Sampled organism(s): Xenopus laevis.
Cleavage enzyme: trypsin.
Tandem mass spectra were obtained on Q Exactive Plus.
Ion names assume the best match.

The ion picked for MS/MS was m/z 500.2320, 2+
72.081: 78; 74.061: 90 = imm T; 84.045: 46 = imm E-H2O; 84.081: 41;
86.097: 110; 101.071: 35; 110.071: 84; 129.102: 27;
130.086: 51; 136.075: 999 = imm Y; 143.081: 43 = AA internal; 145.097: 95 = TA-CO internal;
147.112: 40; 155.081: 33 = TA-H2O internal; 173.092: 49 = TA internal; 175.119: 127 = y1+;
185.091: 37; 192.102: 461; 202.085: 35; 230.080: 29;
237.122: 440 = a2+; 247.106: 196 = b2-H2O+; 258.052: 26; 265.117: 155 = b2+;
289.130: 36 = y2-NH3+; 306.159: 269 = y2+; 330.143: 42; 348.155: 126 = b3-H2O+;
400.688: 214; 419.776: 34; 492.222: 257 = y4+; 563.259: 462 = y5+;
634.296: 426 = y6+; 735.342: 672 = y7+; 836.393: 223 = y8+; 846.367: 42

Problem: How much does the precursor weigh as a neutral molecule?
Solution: That works out to 998.449 Da: (m/z − 1.00728) × 2.

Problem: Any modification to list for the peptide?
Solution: No reportable modification.

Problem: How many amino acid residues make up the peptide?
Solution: 9 residues in total.

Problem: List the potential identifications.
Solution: YTTAAGEMR, probability 99%